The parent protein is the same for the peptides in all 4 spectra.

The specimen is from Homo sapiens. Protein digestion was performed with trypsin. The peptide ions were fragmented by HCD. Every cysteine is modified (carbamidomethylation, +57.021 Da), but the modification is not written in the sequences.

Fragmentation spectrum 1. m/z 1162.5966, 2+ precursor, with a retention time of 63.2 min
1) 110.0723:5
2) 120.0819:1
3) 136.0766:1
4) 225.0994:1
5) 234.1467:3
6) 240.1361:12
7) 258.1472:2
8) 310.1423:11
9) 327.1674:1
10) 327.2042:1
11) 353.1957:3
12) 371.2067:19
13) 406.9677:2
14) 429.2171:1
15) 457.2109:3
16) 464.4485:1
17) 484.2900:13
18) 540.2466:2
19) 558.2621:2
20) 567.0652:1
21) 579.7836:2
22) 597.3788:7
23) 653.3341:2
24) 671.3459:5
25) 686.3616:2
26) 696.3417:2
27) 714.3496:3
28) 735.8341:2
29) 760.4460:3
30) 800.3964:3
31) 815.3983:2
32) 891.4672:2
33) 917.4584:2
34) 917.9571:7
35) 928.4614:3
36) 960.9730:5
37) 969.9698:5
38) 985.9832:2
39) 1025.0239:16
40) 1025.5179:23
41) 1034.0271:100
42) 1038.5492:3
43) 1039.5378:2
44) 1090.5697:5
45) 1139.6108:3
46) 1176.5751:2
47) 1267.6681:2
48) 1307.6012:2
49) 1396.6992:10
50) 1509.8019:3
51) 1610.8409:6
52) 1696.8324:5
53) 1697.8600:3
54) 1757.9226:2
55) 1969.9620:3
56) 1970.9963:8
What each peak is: 234.15 (y2 +SK) | 371.21 (y3 +H) | 484.29 (y4 +I) | 597.38 (y5 +I) | 760.45 (y6 +Y) | 891.47 (y7 +M) | 1038.55 (y8 +F) | 1139.61 (y9 +T) | 1267.67 (y10 +Q) | 1396.70 (y11 +E) | 1509.80 (y12 +I) | 1610.84 (y13 +T) | 1757.92 (y14 +F) | 1969.96 (y16 +PD) | 1034.03 (y17(2+) +P) | 1090.57 (y18(2+) +L) | 258.15 (b3 +GSL) | 714.35 (b7) | 815.40 (b8 +T) | 353.20 (y3-H2O) | 928.46 (y15-NH3(2+)) | 1025.02 (y17-H2O(2+)) | 1025.52 (y17-NH3(2+)) | 240.14 (b3-H2O) | 696.34 (b7-H2O) | 1039.54 (b10-H2O) | 686.36 (a7) | 225.10 (int. HS) | 310.14 (int. PPD) | 457.21 (int. PPDF) | 558.26 (int. PPDFT) | 671.35 (int. PPDFTI) | 110.07 (imm. H) | 120.08 (imm. F) | 136.08 (imm. Y)
Leading candidate: GSLPPDFTIEQTFMYIIHSK 0.99

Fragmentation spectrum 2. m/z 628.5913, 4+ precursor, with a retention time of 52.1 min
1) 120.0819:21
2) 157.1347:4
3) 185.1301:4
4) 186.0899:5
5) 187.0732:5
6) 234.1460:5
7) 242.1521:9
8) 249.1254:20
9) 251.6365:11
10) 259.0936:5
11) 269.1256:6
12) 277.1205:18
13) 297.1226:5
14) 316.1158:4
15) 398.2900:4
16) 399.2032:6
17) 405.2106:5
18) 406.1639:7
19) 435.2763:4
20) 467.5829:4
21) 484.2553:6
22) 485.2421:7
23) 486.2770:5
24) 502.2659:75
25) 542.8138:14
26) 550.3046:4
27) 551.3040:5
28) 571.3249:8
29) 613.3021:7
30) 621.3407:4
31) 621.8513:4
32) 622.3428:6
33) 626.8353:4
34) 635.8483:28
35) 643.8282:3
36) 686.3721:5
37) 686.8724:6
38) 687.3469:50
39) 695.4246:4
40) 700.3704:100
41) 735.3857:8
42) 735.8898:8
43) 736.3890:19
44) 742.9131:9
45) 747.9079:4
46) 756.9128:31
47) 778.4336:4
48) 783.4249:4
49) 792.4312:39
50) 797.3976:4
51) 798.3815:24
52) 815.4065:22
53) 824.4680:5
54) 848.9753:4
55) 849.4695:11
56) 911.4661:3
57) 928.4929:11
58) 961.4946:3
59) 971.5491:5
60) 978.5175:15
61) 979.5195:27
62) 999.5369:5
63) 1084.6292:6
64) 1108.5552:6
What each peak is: 234.15 (y2 +SK) | 405.21 (y4 +GN) | 502.27 (y5 +P) | 251.64 (y5(2+)) | 687.35 (y7 +GQ) | 815.41 (y8 +Q) | 928.49 (y9 +L) | 999.54 (y10 +A) | 398.29 (b3 +RKL) | 695.42 (b6 +PAE) | 824.47 (b7 +E) | 486.28 (b8(2+) +F) | 1084.63 (b9 +L) | 542.81 (b9(2+)) | 571.32 (b10(2+) +G) | 635.85 (b11(2+) +E) | 700.37 (b12(2+) +E) | 756.91 (b13(2+) +L) | 792.43 (b14(2+) +A) | 848.98 (b15(2+) +L) | 484.26 (y5-H2O) | 485.24 (y5-NH3) | 613.30 (y6-NH3) | 797.40 (y8-H2O) | 798.38 (y8-NH3) | 399.20 (y8-H2O(2+)) | 911.47 (y9-NH3) | 747.91 (b13-H2O(2+)) | 783.42 (b14-H2O(2+)) | 157.13 (int. LA-CO) | 185.13 (int. LA) | 186.09 (int. QG) | 187.07 (int. GE) | 242.15 (int. LQ) | 249.13 (int. EF-CO) | 259.09 (int. EE) | 269.13 (int. PGN) | 277.12 (int. EF) | 316.12 (int. GEE) | 406.16 (int. EEF) | 120.08 (imm. F)
Leading candidate: RKLPAEEFLGEELALQGQPGNSK 0.99

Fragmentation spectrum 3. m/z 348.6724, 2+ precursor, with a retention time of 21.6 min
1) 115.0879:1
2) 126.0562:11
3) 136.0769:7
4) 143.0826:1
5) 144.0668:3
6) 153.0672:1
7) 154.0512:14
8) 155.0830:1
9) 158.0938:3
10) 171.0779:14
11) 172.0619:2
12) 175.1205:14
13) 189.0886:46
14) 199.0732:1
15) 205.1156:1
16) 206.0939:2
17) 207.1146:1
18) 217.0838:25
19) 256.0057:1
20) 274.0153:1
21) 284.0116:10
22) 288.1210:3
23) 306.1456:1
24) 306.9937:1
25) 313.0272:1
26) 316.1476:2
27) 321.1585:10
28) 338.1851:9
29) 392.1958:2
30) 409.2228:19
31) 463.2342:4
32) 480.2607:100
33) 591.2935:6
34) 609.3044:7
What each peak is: 175.12 (y1 +R) | 338.19 (y2 +Y) | 409.22 (y3 +A) | 480.26 (y4 +A) | 609.30 (y5 +E) | 217.08 (b2 +SE) | 288.12 (b3 +A) | 158.09 (y1-NH3) | 321.16 (y2-NH3) | 392.20 (y3-NH3) | 463.23 (y4-NH3) | 591.29 (y5-H2O) | 199.07 (b2-H2O) | 189.09 (a2) | 115.09 (int. AA-CO) | 143.08 (int. AA) | 306.15 (int. AAY) | 136.08 (imm. Y)
Leading candidate: SEAAYR 0.99

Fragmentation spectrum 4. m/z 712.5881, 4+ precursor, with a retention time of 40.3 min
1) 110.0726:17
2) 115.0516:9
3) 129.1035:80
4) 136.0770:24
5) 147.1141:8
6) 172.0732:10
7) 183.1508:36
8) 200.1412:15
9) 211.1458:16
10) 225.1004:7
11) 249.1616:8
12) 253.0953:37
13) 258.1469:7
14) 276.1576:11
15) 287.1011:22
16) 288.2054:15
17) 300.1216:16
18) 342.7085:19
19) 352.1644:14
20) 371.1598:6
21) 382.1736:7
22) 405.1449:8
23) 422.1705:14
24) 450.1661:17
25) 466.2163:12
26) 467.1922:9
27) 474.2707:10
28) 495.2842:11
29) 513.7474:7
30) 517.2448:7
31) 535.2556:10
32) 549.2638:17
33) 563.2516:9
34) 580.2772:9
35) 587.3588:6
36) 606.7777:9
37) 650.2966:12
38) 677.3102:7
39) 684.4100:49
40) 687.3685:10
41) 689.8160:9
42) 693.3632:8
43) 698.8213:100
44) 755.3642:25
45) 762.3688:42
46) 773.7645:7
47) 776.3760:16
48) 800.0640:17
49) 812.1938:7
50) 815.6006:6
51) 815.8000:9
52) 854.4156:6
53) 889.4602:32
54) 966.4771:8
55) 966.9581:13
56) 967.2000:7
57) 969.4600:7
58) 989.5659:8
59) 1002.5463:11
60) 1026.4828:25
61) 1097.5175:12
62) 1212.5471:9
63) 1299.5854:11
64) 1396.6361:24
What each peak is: 147.11 (y1 +K) | 276.16 (y2 +E) | 969.46 (y8) | 1026.48 (y9 +G) | 513.75 (y9(2+)) | 1097.52 (y10 +A) | 549.26 (y10(2+)) | 1212.55 (y11 +D) | 606.78 (y11(2+)) | 1299.59 (y12 +S) | 650.30 (y12(2+)) | 1396.64 (y13 +P) | 698.82 (y13(2+)) | 466.22 (y13(3+)) | 755.36 (y14(2+) +L) | 762.37 (y21(3+)) | 800.06 (y22(3+) +L) | 854.42 (y23(3+) +Y) | 115.05 (b2 +GG) | 172.07 (b3 +G) | 287.10 (b4 +D) | 450.17 (b5 +Y) | 563.25 (b6 +L) | 129.10 (y1-H2O) | 258.15 (y2-H2O) | 689.82 (y13-H2O(2+)) | 422.17 (a5) | 535.26 (a6) | 183.15 (int. LP-CO) | 211.15 (int. LP) | 300.12 (int. PSD) | 371.16 (int. PSDA) | 136.08 (imm. Y)
Leading candidate: GGGDYLGADRNYVLPSDAGGSYKEEEK 0.99

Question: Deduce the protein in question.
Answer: Zinc finger and BTB domain-containing protein 39 (ZBTB39, O15060).

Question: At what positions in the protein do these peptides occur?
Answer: GGGDYLGADRNYVLPSDAGGSYKEEEK (161-187), SEAAYR (549-554), RKLPAEEFLGEELALQGQPGNSK (582-604), GSLPPDFTIEQTFMYIIHSK (685-704).

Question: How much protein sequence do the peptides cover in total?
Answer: The covered part amounts to 76 of 712 residues (11%).